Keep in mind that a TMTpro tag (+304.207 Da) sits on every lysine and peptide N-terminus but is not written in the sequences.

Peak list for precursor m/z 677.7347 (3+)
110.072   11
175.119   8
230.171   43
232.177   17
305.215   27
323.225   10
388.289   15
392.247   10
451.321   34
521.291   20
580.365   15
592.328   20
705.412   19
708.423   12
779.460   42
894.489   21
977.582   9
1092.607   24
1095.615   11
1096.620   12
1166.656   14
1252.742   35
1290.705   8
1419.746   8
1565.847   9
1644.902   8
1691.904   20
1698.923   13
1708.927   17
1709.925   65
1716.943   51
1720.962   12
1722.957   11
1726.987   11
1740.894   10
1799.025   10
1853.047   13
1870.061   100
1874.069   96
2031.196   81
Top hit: SEALKDAQEK
Est. probability: 99%
Other possibilities: none found
Mods: only the fixed ones; Calculated mass: 2030.1830 Da; Mass error: -0.3 ppm; Bond coverage: 9 of 9; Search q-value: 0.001
Peak assignments:
ion	m/z
prec	2031.196
y4	779.460
b6	1252.742
y1	451.321
intact tag	305.215
y5	894.489
b3	592.328
b2	521.291
b4	705.412
y2	580.365
y3	708.423
b1	392.247

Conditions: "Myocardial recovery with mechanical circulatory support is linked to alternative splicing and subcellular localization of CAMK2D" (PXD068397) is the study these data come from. Sample origin: Homo sapiens. Digest: trypsin. Data acquired on Q Exactive HF-X. Processing: isotope clusters collapsed and converted to charge 1; other peaks left as measured.